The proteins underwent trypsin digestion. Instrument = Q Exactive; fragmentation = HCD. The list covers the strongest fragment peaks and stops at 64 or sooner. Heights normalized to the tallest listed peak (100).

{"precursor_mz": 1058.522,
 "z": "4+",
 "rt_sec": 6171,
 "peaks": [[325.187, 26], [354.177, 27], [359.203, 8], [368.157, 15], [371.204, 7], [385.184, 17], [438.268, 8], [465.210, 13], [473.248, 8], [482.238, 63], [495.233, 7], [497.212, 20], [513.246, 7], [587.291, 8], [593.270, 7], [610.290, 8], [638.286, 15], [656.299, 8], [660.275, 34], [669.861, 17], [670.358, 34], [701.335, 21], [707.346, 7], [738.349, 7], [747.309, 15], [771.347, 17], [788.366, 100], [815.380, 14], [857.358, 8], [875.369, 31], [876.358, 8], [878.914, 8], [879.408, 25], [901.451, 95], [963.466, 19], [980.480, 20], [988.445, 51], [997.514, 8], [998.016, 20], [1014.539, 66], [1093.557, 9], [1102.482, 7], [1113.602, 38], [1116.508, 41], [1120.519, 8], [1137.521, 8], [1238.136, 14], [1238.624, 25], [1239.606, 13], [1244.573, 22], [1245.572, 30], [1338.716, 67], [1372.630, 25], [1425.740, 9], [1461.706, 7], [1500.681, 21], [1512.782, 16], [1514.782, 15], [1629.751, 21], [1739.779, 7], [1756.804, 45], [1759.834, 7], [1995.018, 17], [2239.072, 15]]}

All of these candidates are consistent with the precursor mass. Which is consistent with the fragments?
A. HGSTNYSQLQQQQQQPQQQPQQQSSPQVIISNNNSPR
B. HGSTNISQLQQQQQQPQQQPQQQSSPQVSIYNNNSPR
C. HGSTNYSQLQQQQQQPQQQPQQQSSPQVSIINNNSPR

Answer: A
b and y ion matches: 25 for A, 6 for B and 23 for C.

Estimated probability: 0.99
Annotated peaks:
325.187	PQV internal
354.177	QQP internal
359.203	y3
385.184	QQQ internal
473.248	y4
482.238	QQQP internal
497.212	b5
513.246	QQQQ internal
587.291	y5
656.299	PQQQSS internal
660.275	b6
669.861	y12(2+)
701.335	y6
707.346	PQQQPQ internal
747.309	b7
771.347	y7-NH3
788.366	y7
857.358	b8-H2O
875.369	b8
878.914	b15(2+)
901.451	y8
988.445	b9
997.514	y18(2+)
1014.539	y9
1113.602	y10
1116.508	b10
1238.136	y22(2+)
1244.573	b11
1245.572	b11+i
1338.716	y12
1372.630	b12
1425.740	y13
1500.681	b13
1512.782	y14
1739.779	b15-NH3
1756.804	b15